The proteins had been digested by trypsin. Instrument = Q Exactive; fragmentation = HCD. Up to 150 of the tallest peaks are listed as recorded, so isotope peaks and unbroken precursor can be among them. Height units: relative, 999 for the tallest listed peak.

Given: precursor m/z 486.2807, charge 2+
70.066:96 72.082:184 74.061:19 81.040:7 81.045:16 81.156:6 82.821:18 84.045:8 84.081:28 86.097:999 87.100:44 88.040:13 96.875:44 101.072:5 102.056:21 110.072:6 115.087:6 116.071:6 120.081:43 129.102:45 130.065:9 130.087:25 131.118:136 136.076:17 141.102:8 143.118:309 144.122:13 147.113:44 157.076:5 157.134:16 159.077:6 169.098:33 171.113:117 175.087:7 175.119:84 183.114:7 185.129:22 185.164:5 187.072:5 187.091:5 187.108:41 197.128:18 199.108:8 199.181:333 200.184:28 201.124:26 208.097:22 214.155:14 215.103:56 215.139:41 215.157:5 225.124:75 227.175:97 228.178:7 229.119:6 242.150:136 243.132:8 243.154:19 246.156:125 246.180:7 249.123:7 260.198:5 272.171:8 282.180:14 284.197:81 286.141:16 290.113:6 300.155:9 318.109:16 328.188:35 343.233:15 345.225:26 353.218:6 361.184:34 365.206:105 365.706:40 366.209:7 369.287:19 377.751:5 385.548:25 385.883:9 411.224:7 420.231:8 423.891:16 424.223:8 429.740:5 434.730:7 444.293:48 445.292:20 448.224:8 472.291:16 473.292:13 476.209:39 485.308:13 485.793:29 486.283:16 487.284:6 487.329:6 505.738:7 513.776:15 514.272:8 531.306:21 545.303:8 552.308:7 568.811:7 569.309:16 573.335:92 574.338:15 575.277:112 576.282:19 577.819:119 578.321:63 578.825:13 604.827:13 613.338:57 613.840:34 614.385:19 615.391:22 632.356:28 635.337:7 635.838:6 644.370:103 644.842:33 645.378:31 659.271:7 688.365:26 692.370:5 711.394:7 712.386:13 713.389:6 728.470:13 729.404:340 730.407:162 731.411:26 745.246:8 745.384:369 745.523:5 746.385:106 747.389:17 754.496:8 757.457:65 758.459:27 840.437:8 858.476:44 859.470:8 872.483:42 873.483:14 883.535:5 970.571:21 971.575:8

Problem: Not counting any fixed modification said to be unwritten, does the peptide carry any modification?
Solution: None to report.

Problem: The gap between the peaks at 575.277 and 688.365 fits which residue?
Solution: The spacing of 113.088 matches leucine or isoleucine (L/I), whose residue mass is 113.084.

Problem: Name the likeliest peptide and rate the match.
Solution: LLGLVDDAR (very high)

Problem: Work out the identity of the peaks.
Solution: {"72.08": "imm(V)", "86.10": "imm(L/I)", "87.10": "imm(L/I) isotope", "88.04": "imm(D)", "143.12": "internal-LG-CO", "144.12": "internal-LG-CO isotope", "159.08": "internal-DA-CO", "171.11": "internal-LG", "175.12": "y1+", "187.07": "internal-DA", "187.11": "internal-VD-CO", "199.18": "a2+", "200.18": "a2+ isotope", "215.10": "internal-VD", "227.18": "b2+", "228.18": "b2+ isotope", "246.16": "y2+", "284.20": "b3+", "328.19": "internal-LVD", "361.18": "y3+", "429.74": "y8++", "476.21": "y4+", "486.28": "parent++", "575.28": "y5+", "576.28": "y5+ isotope", "688.37": "y6+", "745.38": "y7+", "746.39": "y7+ isotope", "747.39": "y7+ 2nd isotope", "858.48": "y8+"}

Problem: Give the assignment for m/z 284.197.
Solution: Assignment for m/z 284.197: b3+, i.e. the first 3 residues (LLG), charge 1+.